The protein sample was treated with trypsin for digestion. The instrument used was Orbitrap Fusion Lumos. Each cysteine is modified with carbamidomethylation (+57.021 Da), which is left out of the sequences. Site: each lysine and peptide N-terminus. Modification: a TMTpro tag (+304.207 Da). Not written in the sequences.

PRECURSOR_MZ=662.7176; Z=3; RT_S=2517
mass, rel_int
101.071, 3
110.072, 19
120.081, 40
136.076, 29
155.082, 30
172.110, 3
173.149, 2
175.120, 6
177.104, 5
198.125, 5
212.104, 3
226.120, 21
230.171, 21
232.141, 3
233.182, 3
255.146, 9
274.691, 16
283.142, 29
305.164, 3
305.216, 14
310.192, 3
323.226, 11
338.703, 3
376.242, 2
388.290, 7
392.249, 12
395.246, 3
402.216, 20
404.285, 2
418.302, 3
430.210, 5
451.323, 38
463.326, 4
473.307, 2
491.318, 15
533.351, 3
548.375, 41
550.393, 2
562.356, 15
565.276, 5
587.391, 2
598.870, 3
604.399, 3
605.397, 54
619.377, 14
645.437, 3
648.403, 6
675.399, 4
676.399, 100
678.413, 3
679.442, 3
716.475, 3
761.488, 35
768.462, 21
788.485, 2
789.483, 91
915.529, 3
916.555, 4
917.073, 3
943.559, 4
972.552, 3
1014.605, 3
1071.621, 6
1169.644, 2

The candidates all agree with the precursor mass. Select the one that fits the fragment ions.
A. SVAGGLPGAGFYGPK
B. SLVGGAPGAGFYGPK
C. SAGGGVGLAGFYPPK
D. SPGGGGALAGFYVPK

A

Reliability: 99%
Peaks accounted for: {"immonium F": 120.081, "immonium Y": 136.076, "internal PG": 155.082, "internal PGA": 226.120, "y2²⁺": 274.691, "internal PGAG": 283.142, "tag ion": 305.216, "b1": 392.249, "internal PGAGF": 430.210, "y1": 451.323, "a2": 463.326, "b2-H2O": 473.307, "b2": 491.318, "y2": 548.375, "b3": 562.356, "y3-H2O": 587.391, "y3": 605.397, "b4": 619.377, "a5": 648.403, "b5": 676.399, "a6": 761.488, "y4": 768.462, "b6": 789.483, "y5": 915.529, "b8": 943.559, "y6": 972.552, "b9": 1014.605, "b10": 1071.621}